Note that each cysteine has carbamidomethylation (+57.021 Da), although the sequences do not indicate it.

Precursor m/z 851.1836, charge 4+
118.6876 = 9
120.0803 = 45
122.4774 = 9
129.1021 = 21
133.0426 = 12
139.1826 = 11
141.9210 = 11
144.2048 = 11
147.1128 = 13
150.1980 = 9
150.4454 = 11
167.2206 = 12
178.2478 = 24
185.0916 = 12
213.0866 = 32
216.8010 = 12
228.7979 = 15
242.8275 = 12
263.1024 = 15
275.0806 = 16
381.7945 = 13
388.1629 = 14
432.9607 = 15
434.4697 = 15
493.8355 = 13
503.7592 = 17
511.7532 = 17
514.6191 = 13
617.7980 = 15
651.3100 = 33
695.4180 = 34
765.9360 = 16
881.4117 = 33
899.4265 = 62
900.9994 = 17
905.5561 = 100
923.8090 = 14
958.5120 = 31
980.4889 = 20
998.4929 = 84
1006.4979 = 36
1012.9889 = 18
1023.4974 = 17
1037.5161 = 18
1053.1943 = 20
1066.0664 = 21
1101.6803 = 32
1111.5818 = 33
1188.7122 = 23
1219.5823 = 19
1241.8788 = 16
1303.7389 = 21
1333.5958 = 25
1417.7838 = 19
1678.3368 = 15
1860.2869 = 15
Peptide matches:
  EGIHDVTFVLCNTDAQALNDSPVPIHLQLGK | 99%
Mods: only the fixed ones
Formula: C149H237N41O48S
Calculated monoisotopic mass: 3400.7085 Da
Precursor mass error: -1.0 ppm
Bonds covered: 15 of 30
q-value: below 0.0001
Source protein: Cell division protein FtsZ (ftsZ, A0A1P8JI24)
Position in protein: 41-71
Precursor neutral mass: 3400.705 Da
Marked peaks:
120.0803 → immonium F
129.1021 → y1-H2O
133.0426 → immonium C(cam)
147.1128 → y1
185.0916 → int. SP
275.0806 → int. CN
388.1629 → int. LCN
651.3100 → b6
695.4180 → y6
765.9360 → y14++
881.4117 → b8-H2O
899.4265 → b8
900.9994 → y17++
905.5561 → y8
958.5120 → y18++
980.4889 → b9-H2O
998.4929 → b9
1066.0664 → y20++
1101.6803 → y10
1111.5818 → b10
1188.7122 → y11
1303.7389 → y12
1417.7838 → y13

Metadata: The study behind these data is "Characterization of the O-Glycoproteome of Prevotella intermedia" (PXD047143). Species of origin: Prevotella intermedia ATCC 25611 = DSM 20706. Protein cleavage by trypsin. MS/MS acquired on Orbitrap Fusion Lumos.